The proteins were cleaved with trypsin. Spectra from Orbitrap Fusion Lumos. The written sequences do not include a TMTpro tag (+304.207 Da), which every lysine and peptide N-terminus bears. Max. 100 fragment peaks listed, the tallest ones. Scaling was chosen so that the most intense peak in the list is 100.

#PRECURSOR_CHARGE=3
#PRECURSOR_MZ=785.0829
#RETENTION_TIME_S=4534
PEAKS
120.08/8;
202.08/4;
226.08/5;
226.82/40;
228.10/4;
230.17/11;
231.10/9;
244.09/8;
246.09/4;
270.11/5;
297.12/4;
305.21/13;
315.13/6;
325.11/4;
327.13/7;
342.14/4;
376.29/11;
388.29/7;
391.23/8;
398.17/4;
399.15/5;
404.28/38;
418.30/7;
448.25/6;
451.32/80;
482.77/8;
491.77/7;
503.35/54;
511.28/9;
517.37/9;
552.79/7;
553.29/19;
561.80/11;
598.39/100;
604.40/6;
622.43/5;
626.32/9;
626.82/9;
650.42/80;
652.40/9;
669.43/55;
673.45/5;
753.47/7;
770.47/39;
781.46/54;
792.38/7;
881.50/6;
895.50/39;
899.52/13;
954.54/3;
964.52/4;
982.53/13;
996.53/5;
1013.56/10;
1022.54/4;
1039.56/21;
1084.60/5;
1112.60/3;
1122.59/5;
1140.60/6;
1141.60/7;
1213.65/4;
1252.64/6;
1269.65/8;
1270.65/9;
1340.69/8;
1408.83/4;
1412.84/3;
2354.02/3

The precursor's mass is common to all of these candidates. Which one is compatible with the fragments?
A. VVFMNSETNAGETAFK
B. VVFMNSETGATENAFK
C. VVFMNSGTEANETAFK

C, VVFMNSGTEANETAFK.

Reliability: secure
Assignments:
120.08: Imm-F
202.08: int NS
226.08: int NE-H2O
231.10: int TE
244.09: int NE
246.09: int MN
297.12: int EAN-H2O
305.21: whole tag
315.13: int EAN
376.29: a1
404.28: b1
451.32: y1
503.35: b2
598.39: y2
622.43: a3
650.42: b3
652.40: y3-NH3
669.43: y3
753.47: a4
770.47: y4
781.46: b4
881.50: y5-H2O
895.50: b5
899.52: y5
954.54: a6
964.52: b6-H2O
982.53: b6
996.53: y6-NH3
1013.56: y6
1022.54: b7-NH3
1039.56: b7
1084.60: y7
1112.60: a8
1122.59: b8-H2O
1140.60: b8
1141.60: b8 iso1
1269.65: b9
1270.65: b9 iso1
1340.69: b10